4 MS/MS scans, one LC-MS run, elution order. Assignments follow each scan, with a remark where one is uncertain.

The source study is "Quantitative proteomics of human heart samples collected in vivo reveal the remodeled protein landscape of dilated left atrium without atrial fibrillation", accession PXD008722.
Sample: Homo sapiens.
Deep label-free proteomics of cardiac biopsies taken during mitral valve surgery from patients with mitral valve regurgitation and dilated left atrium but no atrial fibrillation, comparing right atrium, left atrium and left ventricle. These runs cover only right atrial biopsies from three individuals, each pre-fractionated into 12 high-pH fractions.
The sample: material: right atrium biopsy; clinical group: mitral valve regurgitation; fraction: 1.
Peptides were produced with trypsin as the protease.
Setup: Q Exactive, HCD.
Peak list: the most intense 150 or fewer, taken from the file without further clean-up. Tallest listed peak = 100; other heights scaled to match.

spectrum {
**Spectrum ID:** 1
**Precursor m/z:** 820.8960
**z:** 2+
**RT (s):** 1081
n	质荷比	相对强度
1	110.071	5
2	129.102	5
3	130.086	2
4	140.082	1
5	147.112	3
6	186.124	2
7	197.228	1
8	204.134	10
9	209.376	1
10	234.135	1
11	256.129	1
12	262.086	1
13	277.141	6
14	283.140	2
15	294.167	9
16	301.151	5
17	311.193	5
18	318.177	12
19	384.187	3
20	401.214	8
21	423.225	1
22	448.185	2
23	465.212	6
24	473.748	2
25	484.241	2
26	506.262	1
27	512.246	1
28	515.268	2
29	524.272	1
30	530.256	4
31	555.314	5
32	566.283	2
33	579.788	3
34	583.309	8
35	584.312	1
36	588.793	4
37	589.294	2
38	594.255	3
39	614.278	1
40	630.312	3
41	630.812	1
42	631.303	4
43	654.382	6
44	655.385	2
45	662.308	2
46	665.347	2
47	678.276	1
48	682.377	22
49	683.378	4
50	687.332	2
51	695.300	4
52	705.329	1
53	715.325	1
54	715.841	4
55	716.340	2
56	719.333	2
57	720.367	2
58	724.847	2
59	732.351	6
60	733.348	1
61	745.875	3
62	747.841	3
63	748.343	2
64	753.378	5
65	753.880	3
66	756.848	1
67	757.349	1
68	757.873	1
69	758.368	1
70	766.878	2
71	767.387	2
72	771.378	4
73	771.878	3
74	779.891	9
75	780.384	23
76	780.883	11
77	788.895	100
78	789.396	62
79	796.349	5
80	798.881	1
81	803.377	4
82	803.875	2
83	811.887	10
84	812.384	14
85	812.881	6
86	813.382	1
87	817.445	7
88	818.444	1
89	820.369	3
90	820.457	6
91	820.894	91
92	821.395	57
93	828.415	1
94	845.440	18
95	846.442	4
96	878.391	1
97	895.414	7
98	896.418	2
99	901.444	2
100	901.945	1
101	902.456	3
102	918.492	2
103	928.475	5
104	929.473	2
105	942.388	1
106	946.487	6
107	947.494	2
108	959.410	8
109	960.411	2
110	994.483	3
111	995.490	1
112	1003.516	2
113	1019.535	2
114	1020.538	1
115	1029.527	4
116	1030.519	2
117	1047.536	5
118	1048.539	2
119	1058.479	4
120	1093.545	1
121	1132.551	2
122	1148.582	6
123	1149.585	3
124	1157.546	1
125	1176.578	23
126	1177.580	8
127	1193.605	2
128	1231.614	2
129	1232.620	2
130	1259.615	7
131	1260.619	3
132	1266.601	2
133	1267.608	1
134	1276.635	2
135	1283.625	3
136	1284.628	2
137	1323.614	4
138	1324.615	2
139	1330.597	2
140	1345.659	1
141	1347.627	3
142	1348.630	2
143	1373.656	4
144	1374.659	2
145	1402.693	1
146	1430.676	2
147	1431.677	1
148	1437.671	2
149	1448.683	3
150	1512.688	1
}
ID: not identified
Precursor neutral mass: 1639.777 Da

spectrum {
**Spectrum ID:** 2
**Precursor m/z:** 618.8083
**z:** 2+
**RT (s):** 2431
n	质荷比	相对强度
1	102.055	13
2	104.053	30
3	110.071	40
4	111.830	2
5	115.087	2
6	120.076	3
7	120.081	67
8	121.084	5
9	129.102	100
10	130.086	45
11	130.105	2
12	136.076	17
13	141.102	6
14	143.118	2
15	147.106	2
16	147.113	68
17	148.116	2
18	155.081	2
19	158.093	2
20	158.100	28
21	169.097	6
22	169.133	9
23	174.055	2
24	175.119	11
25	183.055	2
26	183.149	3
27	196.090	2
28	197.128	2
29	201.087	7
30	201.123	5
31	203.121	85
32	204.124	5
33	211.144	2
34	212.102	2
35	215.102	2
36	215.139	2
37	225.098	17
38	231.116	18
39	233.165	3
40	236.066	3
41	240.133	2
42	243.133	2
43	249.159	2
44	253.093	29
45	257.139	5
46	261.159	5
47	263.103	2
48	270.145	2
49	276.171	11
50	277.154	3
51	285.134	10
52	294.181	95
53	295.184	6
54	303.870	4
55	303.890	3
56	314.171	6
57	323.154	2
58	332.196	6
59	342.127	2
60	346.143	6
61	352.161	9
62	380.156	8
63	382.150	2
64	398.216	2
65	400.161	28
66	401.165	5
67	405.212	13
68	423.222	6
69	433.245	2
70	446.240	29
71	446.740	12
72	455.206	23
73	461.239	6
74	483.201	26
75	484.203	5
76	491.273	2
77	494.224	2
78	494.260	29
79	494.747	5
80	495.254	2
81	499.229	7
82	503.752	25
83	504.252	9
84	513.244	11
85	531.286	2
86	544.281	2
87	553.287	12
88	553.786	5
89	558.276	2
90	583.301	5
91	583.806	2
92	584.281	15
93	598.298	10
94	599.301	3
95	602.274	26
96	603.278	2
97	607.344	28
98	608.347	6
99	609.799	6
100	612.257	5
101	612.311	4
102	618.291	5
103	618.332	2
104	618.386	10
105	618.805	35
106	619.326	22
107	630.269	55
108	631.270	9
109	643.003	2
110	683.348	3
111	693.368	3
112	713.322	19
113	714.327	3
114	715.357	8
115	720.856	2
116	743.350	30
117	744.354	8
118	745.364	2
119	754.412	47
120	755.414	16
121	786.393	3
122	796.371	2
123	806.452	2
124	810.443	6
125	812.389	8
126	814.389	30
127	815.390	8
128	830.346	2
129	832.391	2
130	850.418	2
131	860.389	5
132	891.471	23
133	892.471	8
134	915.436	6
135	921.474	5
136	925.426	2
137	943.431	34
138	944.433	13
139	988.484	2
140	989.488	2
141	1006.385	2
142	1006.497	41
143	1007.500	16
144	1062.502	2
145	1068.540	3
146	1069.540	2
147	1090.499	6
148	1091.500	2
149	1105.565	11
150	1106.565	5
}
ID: unknown
Precursor neutral mass: 1235.602 Da

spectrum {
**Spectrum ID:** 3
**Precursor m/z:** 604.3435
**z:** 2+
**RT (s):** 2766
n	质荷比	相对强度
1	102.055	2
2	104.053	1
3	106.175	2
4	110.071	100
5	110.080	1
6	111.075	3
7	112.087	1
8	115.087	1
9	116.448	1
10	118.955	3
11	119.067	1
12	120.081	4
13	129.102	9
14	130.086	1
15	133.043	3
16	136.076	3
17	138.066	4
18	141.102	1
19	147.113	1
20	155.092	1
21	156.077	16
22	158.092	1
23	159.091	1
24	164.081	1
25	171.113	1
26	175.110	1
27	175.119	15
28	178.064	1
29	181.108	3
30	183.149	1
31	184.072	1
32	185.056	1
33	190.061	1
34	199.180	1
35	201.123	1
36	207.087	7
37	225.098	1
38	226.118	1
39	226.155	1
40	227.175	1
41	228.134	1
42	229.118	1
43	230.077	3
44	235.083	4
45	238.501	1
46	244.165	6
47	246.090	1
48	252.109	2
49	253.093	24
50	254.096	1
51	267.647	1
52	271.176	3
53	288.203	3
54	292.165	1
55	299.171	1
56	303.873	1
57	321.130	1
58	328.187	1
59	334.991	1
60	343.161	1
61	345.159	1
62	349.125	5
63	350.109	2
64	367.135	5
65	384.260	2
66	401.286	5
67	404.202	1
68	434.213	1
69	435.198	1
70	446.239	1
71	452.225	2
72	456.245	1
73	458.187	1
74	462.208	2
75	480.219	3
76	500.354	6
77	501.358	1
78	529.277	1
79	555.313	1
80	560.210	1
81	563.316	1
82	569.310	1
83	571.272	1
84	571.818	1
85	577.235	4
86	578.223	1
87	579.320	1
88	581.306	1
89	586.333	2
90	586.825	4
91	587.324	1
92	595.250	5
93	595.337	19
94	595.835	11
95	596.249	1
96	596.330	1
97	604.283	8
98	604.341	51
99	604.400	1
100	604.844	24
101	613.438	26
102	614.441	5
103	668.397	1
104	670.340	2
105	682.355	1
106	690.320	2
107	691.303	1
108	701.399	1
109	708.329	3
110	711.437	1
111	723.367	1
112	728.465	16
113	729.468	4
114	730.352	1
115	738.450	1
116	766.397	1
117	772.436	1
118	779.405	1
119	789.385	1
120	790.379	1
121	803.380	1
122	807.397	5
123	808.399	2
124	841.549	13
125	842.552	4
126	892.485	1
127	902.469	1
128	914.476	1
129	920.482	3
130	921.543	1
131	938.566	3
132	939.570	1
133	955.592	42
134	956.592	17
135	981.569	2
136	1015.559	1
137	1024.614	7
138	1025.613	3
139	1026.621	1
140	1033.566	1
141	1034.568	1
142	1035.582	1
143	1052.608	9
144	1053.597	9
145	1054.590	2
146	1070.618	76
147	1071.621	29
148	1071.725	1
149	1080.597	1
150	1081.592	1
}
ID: no confident match
Precursor neutral mass: 1206.672 Da
A peptide near this m/z would explain some peaks: YKAAFTEC(+57.02)C(+57.02)QAADKAAC(+57.02)LLPK (4+, m/z 604.79): y1 at 147.113; y2 at 244.165; b2 at 292.165; b5 at 581.306; b6 at 682.355; y6 at 701.399; y7 at 772.436; y9 at 1015.559

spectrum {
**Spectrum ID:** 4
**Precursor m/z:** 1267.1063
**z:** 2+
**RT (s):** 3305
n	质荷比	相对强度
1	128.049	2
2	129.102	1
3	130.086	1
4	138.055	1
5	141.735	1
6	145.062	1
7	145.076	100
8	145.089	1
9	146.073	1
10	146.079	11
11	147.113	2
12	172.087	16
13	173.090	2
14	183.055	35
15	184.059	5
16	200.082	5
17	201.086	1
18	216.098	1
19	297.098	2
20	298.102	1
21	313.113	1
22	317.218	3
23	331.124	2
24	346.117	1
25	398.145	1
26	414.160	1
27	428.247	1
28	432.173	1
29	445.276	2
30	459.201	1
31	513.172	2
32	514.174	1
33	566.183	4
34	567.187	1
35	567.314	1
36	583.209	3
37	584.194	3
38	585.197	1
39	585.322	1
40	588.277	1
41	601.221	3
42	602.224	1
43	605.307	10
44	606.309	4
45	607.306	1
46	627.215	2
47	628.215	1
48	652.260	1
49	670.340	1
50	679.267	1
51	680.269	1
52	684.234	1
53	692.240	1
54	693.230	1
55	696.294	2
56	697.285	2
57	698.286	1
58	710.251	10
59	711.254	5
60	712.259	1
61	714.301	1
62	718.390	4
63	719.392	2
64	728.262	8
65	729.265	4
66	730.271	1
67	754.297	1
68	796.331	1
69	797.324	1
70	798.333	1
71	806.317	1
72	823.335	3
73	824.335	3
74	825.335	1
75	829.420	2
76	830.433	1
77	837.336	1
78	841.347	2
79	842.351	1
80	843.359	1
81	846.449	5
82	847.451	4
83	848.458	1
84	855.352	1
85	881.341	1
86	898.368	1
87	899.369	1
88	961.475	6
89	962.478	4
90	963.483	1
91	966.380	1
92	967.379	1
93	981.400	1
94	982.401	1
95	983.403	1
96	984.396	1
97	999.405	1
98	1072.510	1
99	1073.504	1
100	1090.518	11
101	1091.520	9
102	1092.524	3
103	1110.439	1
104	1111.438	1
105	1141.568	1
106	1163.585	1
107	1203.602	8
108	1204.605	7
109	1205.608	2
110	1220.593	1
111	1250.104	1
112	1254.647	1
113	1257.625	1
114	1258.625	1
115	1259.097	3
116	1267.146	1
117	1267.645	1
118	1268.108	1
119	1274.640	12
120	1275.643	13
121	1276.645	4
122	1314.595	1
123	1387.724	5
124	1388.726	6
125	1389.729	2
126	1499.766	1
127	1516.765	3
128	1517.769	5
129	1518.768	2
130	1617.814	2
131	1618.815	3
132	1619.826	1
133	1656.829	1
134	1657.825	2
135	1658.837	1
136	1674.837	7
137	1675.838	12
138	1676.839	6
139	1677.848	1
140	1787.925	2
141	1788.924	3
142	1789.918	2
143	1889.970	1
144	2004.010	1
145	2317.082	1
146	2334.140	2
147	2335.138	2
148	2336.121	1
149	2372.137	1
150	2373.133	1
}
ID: unidentified
Precursor neutral mass: 2532.198 Da